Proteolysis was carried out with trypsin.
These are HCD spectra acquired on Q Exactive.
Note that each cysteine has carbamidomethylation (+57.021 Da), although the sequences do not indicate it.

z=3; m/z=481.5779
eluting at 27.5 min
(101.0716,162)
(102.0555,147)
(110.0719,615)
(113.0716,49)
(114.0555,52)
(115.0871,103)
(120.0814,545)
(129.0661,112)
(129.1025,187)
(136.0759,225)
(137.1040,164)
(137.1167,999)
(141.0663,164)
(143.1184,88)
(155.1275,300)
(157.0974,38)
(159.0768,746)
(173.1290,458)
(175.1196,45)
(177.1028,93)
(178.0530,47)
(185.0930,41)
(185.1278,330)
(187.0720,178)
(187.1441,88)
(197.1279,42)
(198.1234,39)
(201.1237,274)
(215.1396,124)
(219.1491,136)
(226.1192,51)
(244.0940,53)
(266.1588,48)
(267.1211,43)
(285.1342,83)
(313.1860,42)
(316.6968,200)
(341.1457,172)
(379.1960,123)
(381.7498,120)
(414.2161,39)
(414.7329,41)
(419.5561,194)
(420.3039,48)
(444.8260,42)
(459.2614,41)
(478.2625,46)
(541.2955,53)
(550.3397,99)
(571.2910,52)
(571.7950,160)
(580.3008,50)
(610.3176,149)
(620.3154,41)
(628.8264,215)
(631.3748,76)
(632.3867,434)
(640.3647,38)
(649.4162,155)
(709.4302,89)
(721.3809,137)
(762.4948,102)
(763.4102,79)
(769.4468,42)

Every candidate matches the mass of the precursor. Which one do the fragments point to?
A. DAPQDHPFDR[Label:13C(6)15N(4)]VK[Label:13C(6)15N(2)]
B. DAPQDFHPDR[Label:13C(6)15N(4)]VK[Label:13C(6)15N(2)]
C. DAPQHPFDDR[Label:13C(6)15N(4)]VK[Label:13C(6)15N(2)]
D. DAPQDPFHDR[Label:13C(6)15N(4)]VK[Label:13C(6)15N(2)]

The answer is B, DAPQDFHPDR[Label:13C(6)15N(4)]VK[Label:13C(6)15N(2)]. Counting the matched b and y ions gives 5 for A, 8 for B, 5 for C and 5 for D.

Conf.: 0.99
Annotated peaks: 155.13 y1+, 420.30 y3+, 632.39 y5+, 316.70 y5++, 769.45 y6+, 580.30 y9++, 628.83 y10++, 419.56 y10+++, 187.07 b2+, 137.12 y1-H2O+, 571.80 y9-NH3++, 620.32 y10-NH3++, 159.08 a2+, 341.15 PQD internal, 379.20 PDR[Label:13C(6)15N(4)] internal, 478.26 PDR[Label:13C(6)15N(4)]V internal, 101.07 immonium Q, 110.07 immonium H, 120.08 immonium F